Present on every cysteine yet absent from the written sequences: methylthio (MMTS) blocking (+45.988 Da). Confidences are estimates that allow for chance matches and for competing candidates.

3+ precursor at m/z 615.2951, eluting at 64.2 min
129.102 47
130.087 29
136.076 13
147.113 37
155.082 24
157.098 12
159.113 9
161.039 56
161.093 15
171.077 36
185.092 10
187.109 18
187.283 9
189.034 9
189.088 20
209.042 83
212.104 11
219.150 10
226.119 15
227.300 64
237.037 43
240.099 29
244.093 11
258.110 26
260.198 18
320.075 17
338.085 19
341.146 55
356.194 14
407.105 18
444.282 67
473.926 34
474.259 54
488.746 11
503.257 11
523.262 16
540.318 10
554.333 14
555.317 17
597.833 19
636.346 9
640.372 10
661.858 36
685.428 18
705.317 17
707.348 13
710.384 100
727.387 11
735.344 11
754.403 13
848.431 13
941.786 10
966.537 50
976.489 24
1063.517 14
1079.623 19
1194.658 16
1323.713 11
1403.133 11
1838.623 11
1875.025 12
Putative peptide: SCTSPGADISGHLQPSLK
Posterior probability: 0.99
Elemental formula: C76H126N22O27S2; Theoretical neutral mass: 1842.8604 Da; Precursor mass error: +1.7 ppm; Explained intensity: 60%; Cleavages seen: 11 of 17; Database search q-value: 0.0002; Neutral mass: 1842.863 Da; Order taken from the database: S1-C2, G6-A7, S10-H12, L13-Q14, P15-S16
Peak assignments:
- y1 +K, 147.113
- y2 +L, 260.198
- y4 +PS, 444.282
- y6 +LQ, 685.428
- y9 +SGH, 966.537
- y10 +I, 1079.623
- y10²⁺, 540.318
- y11 +D, 1194.658
- y11²⁺, 597.833
- y13²⁺ +GA, 661.858
- y14²⁺ +P, 710.384
- b2 +SC, 237.037
- b3 +T, 338.085
- y1-H2O, 129.102
- y1-NH3, 130.087
- y5-H2O, 554.333
- y5-NH3, 555.317
- b3-H2O, 320.075
- b4-H2O, 407.105
- a2, 209.042
- internal PG, 155.082
- internal SP-CO, 157.098
- internal TS-CO, 161.093
- internal TS-H2O, 171.077
- internal SP, 185.092
- internal TS, 189.088
- internal QP, 226.119
- internal GAD, 244.093
- internal PGAD, 341.146

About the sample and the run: Material from Arabidopsis thaliana was analysed. Sample conditions: strain: Col-0; material: seedlings, 7-day-old; extract: streptavidin pull-down of biotinylated proteins, on-bead trypsin digest. Peptides were generated by digestion with trypsin. Data were collected with HCD fragmentation on Orbitrap Exploris 480.